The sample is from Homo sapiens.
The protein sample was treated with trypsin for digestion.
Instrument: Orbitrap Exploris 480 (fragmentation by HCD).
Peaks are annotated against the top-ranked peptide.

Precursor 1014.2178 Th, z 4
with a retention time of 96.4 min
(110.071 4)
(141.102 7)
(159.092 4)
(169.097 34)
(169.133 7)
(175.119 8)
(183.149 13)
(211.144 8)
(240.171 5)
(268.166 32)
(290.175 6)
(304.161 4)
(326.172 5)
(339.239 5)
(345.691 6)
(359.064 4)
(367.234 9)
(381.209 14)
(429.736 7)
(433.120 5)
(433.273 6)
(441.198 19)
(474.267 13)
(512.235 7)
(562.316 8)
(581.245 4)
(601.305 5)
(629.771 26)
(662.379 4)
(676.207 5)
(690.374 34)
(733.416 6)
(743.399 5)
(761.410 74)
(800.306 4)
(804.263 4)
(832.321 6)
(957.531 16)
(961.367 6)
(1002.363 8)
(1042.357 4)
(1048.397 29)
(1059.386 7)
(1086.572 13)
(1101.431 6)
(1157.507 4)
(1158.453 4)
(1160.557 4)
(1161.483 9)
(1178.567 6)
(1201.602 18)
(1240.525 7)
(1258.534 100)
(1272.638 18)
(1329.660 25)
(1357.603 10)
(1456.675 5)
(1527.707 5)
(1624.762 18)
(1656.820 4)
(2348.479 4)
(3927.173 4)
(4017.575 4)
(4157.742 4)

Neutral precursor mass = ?
Subtract 1.00728 from the m/z and multiply the result by 4: 4052.842 Da.

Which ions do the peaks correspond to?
{"175.12": "y1 +R", "304.16": "y2 +E", "474.27": "y4 +AV", "832.32": "y6 +Y[+79.9663]D", "961.37": "y7 +E", "1048.40": "y8 +S", "1161.48": "y9 +L", "581.25": "y9 2+", "1258.53": "y10 +P", "629.77": "y10 2+", "1357.60": "y11 +V", "1456.68": "y12 +V", "1527.71": "y13 +A", "1624.76": "y14 +P", "433.27": "b1 +[+304.2071]-Q", "562.32": "b2 +E", "690.37": "b3 +Q", "761.41": "b4 +A", "957.53": "b6 +PV", "1086.57": "b7 +E", "1201.60": "b8 +D", "1272.64": "b9 +A", "1329.66": "b10 +G", "1240.53": "y10-H2O", "743.40": "b4-H2O", "662.38": "a3", "733.42": "a4", "141.10": "int(AP-CO)", "169.10": "int(AP)", "183.15": "int(PL-CO)", "211.14": "int(PL)", "268.17": "int(APV)", "326.17": "int(PVE)", "359.06": "int(Y[+79.9663]D)", "367.23": "int(VPAV)", "433.12": "int(DDSD)", "441.20": "int(PVED)", "512.24": "int(PVEDA)"}

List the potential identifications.
[+304.2071]-QEQAPVEDAGPTGANEDDSDVPAVVPLSEY[+79.9663]DAVER, probability 99%